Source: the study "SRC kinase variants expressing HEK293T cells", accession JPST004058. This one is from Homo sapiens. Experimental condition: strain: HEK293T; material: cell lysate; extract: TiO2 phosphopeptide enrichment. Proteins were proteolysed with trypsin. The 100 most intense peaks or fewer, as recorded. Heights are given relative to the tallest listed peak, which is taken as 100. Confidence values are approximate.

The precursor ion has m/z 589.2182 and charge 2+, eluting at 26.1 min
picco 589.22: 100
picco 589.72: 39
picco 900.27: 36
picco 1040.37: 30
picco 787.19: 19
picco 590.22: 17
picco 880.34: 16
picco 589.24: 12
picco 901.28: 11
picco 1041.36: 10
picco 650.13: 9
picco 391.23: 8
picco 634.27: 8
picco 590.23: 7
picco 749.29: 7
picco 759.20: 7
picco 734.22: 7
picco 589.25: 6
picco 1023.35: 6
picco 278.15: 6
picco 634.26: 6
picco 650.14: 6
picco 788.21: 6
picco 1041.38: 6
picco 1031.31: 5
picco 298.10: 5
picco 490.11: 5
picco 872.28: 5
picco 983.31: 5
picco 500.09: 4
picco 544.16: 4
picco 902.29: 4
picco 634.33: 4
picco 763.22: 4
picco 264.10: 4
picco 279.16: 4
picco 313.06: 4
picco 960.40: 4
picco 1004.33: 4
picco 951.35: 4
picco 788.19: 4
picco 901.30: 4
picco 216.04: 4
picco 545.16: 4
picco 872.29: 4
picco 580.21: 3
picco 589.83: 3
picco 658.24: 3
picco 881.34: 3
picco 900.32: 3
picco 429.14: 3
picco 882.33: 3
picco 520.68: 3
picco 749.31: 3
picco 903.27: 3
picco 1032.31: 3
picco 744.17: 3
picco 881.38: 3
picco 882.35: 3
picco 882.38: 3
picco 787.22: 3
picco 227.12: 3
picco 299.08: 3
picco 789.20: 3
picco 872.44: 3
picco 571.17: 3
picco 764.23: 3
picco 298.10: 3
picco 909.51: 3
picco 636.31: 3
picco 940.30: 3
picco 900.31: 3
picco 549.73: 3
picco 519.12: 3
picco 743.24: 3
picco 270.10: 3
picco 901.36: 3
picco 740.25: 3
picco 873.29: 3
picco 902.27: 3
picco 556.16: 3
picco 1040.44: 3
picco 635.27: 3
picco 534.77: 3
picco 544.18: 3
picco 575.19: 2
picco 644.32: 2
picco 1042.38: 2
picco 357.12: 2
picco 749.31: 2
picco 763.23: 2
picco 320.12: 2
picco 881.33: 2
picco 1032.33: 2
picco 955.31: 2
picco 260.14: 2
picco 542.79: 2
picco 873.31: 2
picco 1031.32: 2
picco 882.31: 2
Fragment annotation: 278.15 -> y2 +MK, 391.23 -> y3 +L, 634.27 -> y4 +Y[+79.9663], 749.29 -> y5 +D, 880.34 -> y6 +M, 1040.37 -> y7 +C[+57.0215], 520.68 -> y7++, 298.10 -> b2 +HC[+57.0215], 429.14 -> b3 +M, 544.16 -> b4 +D, 787.19 -> b5 +Y[+79.9663], 900.27 -> b6 +L, 1031.32 -> b7 +M, 260.14 -> y2-H2O, 1023.35 -> y7-NH3, 270.10 -> a2, 759.20 -> a5, 872.28 -> a6, 580.21 -> precursor-H2O++, 589.22 -> precursor++, 490.11 -> internal MDY[+79.9663], 650.14 -> internal C[+57.0215]MDY[+79.9663], 589.72 -> precursor++ isotope, 590.22 -> precursor++ 2nd isotope, 635.27 -> y4 isotope, 788.19 -> b5 isotope, 789.20 -> b5 2nd isotope, 881.34 -> y6 isotope, 901.28 -> b6 isotope, 1032.33 -> b7 isotope, 1041.38 -> y7 isotope, 1042.38 -> y7 2nd isotope
Candidate: HC[+57.0215]MDY[+79.9663]LMK
Probability correct: 99%
Lower-ranked matches: none found
Modifications: carbamidomethylation on C2 and phosphorylation on Y5
Chemical formula: C46H73N12O16PS3
Monoisotopic mass: 1176.4167 Da
Error: +4.3 ppm
Residues whose order the peaks leave open: none